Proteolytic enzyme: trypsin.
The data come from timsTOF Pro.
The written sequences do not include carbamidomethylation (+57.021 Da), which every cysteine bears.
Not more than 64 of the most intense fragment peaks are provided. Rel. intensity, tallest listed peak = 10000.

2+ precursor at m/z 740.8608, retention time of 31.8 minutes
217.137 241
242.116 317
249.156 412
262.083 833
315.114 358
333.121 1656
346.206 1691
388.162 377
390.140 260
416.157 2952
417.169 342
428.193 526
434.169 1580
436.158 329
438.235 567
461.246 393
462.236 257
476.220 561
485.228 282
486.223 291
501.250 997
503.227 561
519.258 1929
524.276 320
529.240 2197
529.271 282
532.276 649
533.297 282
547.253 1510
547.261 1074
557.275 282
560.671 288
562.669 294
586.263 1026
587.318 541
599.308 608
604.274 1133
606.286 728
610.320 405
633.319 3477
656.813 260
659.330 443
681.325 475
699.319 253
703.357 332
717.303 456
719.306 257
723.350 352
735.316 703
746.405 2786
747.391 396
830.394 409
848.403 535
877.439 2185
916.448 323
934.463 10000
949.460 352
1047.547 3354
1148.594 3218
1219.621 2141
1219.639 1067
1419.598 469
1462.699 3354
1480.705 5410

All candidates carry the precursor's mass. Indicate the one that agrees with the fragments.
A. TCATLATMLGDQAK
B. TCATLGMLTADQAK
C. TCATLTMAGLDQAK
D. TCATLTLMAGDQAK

TCATLGMLTADQAK, listed as B.

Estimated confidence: 99%
Peak identities: 262.083 [b2] | 315.114 [b3-H2O] | 333.121 [b3] | 346.206 [y3] | 416.157 [b4-H2O] | 434.169 [b4] | 519.258 [a5] | 524.276 [y10^2] | 529.240 [b5-H2O] | 532.276 [y5] | 547.253 [b5] | 586.263 [b6-H2O] | 604.274 [b6] | 610.320 [y12^2] | 633.319 [y6] | 681.325 [y13-H2O^2] | 717.303 [b7-H2O] | 735.316 [b7] | 746.405 [y7] | 830.394 [b8-H2O] | 848.403 [b8] | 877.439 [y8] | 916.448 [y9-H2O] | 934.463 [y9] | 949.460 [b9] | 1047.547 [y10] | 1148.594 [y11] | 1219.639 [y12] | 1480.705 [prec]